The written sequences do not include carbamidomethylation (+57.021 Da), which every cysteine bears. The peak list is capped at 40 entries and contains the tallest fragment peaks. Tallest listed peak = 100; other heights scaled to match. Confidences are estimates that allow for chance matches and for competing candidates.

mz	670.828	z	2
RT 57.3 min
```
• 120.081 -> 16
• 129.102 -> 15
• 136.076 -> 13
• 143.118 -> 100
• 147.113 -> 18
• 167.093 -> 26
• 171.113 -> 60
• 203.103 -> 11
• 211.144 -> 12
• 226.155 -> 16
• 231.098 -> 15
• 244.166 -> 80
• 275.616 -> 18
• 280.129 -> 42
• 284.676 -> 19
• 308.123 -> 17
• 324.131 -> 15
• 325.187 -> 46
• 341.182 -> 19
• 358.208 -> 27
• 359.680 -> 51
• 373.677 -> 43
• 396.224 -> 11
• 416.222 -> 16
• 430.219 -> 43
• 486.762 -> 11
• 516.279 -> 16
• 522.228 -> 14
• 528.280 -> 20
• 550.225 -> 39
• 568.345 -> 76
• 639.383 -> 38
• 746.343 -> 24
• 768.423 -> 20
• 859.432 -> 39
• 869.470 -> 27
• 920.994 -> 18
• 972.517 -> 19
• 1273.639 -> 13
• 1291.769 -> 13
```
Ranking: none found

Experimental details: Experimental condition: organism: Leucoraja erinacea (little skate); material: ampullae of Lorenzini hydrogel; extract: tryptic digest, MCX solid phase extraction. Protease for the digest: trypsin. Fragmentation was carried out by HCD.